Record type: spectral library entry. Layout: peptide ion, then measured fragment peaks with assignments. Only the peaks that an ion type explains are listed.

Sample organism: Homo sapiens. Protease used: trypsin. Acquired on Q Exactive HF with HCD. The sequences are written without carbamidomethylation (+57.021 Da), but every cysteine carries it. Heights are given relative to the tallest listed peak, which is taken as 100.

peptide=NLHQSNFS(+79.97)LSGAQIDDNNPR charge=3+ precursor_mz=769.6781
-----
110.072  6 [imm H]
120.081  11 [imm F]
145.061  3 [internal SG]
175.119  6 [y1]
200.104  6 [internal AQ]
200.140  6 [a2]
201.124  4 [internal LS]
216.098  7 [internal QS]
228.135  4 [b2]
255.146  5 [y2-NH3]
257.125  9 [internal GAQ]
272.172  23 [y2]
344.157  10 [internal SGAQ]
347.183  4 [b3-H2O]
365.194  8 [b3]
386.215  5 [y3]
455.712  11 [b8-H3PO4^2+]
477.226  14 [y8-H2O^2+]
486.232  5 [y8^2+]
493.253  10 [b4]
500.259  22 [y4]
512.254  13 [b9-H3PO4^2+]
555.771  11 [b10-H3PO4^2+]
580.285  4 [b5]
584.282  14 [b11-H3PO4^2+]
604.759  3 [b10^2+]
615.286  27 [y5]
619.800  12 [b12-H3PO4^2+]
676.317  3 [b6-H2O]
683.829  12 [b13-H3PO4^2+]
694.328  7 [b6]
713.286  4 [y6-NH3]
730.313  100 [y6]
841.397  8 [b7]
843.397  79 [y7]
910.418  16 [b8-H3PO4]
953.446  4 [y8-H2O]
954.430  13 [y8-NH3]
971.456  35 [y8]
1023.503  16 [b9-H3PO4]
1042.494  10 [y9]
1082.487  6 [y10-NH3]
1099.513  23 [y10]
1110.533  5 [b10-H3PO4]
1167.555  6 [b11-H3PO4]
1169.520  3 [y11-NH3]
1186.547  15 [y11]
1190.503  5 [b10-H2O]
1238.592  12 [b12-H3PO4]
1366.653  5 [b13-H3PO4]
1367.658  5 [b13-H3PO4 M+1]
-----
How sure: 99%

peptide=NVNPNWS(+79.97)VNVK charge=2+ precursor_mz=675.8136
-----
129.103  15 [y1-H2O]
130.087  6 [y1-NH3]
147.113  8 [y1]
186.124  100 [a2]
197.092  9 [b2-NH3]
212.103  6 [internal NP]
214.119  79 [b2]
311.135  11 [b3-NH3]
328.162  23 [b3]
360.224  11 [y3]
459.294  6 [y4]
463.248  12 [y8-H3PO4^2+]
512.237  22 [y8^2+]
520.270  12 [y9-H3PO4^2+]
528.316  6 [y5-H3PO4]
560.254  4 [y9-H2O^2+]
560.745  5 [y9-NH3^2+]
569.258  16 [y9^2+]
626.291  5 [y5]
714.395  16 [y6-H3PO4]
812.372  5 [y6]
828.437  8 [y7-H3PO4]
925.490  62 [y8-H3PO4]
926.413  9 [y7]
1006.441  4 [y8-NH3]
1023.467  56 [y8]
1039.534  23 [y9-H3PO4]
1137.511  18 [y9]
-----
How sure: 99%